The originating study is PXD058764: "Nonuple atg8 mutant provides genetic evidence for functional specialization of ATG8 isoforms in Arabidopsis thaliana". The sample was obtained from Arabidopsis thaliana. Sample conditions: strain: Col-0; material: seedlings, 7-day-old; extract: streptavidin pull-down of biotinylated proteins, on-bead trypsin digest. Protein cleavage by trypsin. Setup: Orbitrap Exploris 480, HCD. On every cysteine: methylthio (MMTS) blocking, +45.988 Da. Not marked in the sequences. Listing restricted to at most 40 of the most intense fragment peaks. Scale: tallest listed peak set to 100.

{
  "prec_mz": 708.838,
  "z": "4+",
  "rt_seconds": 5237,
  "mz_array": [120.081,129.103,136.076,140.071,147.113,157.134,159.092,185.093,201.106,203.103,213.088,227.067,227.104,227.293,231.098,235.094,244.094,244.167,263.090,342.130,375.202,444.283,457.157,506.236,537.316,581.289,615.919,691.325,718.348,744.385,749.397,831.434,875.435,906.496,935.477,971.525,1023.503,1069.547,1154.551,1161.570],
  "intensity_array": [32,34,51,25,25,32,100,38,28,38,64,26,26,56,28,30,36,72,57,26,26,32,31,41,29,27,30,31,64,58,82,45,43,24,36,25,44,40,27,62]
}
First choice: ETEDQPMSVLHIQYPEWPDHGVPK [strong]
PTMs: none
Calculated monoisotopic mass: 2831.3225 Da
Backbone bonds with an ion: 7 of 23
Observed mass: 2831.323 Da
Order not shown by the fragments: E1-T2, E3-Y14, P15-E16, P18-D19, H20-V22
Ion assignments: 129.103 y1-H2O, 136.076 immonium Y, 147.113 y1, 159.092 immonium W, 203.103 a2, 213.088 b2-H2O, 227.104 internal-PE, 231.098 b2, 244.094 internal-DQ, 244.167 y2, 342.130 b3-H2O, 375.202 y7²⁺, 457.157 b4-H2O, 506.236 internal-PDHGV, 537.316 y5, 581.289 y10²⁺, 749.397 y7, 935.477 y8, 1161.570 y10